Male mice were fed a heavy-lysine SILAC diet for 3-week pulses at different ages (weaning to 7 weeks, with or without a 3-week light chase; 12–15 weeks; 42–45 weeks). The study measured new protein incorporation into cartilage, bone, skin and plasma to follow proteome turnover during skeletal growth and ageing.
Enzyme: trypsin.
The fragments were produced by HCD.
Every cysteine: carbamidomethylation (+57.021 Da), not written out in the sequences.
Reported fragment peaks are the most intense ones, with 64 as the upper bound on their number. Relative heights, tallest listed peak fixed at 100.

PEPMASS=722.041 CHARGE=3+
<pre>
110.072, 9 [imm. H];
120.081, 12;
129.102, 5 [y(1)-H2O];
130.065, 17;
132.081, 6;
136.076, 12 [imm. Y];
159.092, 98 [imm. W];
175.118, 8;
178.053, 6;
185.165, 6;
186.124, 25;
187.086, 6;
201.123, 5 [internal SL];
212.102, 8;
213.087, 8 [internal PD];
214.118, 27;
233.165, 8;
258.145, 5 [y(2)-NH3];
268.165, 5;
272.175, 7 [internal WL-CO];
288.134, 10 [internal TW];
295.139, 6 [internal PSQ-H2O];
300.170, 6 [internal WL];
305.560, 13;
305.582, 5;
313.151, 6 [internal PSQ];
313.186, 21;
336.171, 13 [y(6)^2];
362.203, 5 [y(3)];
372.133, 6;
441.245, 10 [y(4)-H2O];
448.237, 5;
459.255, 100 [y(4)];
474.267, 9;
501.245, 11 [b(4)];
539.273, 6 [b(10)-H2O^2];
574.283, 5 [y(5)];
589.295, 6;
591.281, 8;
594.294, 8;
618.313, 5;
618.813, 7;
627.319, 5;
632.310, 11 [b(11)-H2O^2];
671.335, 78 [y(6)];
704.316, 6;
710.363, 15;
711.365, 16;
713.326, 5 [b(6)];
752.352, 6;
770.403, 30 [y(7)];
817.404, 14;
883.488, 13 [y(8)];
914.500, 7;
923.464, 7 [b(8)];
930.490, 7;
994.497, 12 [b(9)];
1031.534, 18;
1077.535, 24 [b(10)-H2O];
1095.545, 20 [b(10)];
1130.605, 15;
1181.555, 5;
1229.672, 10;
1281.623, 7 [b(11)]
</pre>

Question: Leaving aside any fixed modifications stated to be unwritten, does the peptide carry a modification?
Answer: Modifications to report: none.

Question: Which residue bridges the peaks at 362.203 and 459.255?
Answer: The peaks are 97.052 apart, matching proline (P) with residue mass 97.053.

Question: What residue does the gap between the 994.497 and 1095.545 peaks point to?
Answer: They sit 101.048 apart, and that matches threonine (T) (residue mass 101.048).

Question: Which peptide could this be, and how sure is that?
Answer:
- YSLHPDPIATWLVPDPSQK [0.99]

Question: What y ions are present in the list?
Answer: y3, y4, y5, y6, y7 and y8.

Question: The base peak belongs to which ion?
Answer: The signal at m/z 459.255 is annotated y(4): the last 4 residues (PSQK), charge 1+.